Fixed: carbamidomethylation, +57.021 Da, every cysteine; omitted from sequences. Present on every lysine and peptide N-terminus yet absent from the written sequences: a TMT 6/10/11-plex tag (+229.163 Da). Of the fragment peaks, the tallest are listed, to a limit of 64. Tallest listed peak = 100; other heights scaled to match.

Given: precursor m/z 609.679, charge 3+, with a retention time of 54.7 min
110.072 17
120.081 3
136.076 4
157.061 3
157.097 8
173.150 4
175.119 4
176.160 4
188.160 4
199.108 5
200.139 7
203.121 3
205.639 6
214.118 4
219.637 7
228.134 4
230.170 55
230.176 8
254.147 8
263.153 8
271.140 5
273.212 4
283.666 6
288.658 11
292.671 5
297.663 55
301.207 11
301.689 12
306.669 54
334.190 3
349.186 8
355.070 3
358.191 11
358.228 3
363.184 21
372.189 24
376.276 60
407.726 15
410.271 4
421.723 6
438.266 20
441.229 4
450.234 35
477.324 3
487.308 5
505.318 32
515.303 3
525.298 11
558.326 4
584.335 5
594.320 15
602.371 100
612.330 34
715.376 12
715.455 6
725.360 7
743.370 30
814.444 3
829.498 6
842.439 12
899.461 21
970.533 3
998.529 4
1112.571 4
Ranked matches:
1. AHSSMVGVNLPQ[Deamidated]K 99%
Mods: deamidation on Q12
Chemical formula: C74[13C]8H137N19[15N]2O23S
Calculated mass: 1826.0126 Da
Matched intensity: 86%
Bond coverage: 12 of 12
Source protein: Phosphoglycerate kinase 1 (PGK1, P00558)
Organism: Homo sapiens
Precursor neutral mass: 1826.015 Da
Order not shown by the fragments: none
Fragment matches: imm(H) (110.07), int(VG) (157.10), int(NL-CO) (200.14), int(VN) (214.12), b2++ (219.64), int(NL) (228.13), whole tag (230.17), b3-H2O++ (254.15), b3++ (263.15), int(GVN) (271.14), a1 (273.21), b4-H2O++ (297.66), b1 (301.21), y3++ (301.69), b4++ (306.67), y4++ (358.23), b5-H2O++ (363.18), b5++ (372.19), y1 (376.28), a2 (410.27), b6++ (421.72), b2 (438.27), b7-H2O++ (441.23), b7++ (450.23), y2-H2O (487.31), y2 (505.32), b3 (525.30), a4 (584.34), b4-H2O (594.32), y3 (602.37), b4 (612.33), a5 (715.38), y4 (715.46), b5-H2O (725.36), b5 (743.37), a6 (814.44), y5 (829.50), b6 (842.44), b7 (899.46), a8 (970.53), b8 (998.53), b9 (1112.57)

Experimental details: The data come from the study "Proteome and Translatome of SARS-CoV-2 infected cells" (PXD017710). Sampled organism(s): Homo sapiens. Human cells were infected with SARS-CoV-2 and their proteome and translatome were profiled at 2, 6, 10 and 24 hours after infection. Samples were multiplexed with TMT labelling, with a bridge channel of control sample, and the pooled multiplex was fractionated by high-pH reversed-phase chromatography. Protein digestion was performed with trypsin. Fragment spectra were generated by HCD and measured on Q Exactive HF.